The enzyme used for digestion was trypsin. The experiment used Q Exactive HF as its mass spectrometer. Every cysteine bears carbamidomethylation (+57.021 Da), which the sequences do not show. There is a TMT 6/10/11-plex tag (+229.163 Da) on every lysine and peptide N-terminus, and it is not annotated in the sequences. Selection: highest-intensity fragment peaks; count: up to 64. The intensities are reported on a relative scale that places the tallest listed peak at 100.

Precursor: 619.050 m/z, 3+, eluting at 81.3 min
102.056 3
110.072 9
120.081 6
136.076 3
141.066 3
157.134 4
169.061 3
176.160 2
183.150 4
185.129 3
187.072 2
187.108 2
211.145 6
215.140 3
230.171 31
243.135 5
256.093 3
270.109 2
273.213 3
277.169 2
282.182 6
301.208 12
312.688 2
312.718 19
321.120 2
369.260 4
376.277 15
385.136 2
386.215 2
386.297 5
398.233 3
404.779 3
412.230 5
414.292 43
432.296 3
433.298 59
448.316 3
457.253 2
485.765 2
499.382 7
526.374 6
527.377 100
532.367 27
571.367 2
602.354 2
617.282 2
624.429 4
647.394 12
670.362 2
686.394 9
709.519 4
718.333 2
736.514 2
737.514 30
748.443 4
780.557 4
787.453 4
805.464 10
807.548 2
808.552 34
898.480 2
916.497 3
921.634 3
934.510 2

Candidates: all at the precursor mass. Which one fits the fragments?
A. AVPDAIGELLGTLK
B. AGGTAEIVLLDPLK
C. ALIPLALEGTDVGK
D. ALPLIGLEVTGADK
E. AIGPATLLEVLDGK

Answer: C, ALIPLALEGTDVGK. Matches among the b and y ions: 2 for A, 2 for B, 14 for C, 5 for D and 4 for E.

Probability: 99%
Peak annotations:
376.277  y1
433.298  y2
532.367  y3
647.394  y4
748.443  y5
805.464  y6
934.510  y7
301.208  b1
414.292  b2
527.377  b3
624.429  b4
737.514  b5
808.552  b6
921.634  b7
787.453  y6-H2O
916.497  y7-H2O
273.213  a1
386.297  a2
499.382  a3
709.519  a5
780.557  a6
157.134  int LA-CO
169.061  int EG-H2O
183.150  int IP-CO
185.129  int LA
187.072  int EG
211.145  int IP
215.140  int LE-CO
243.135  int LE
282.182  int PLA
102.056  Imm-E
230.171  cleaved tag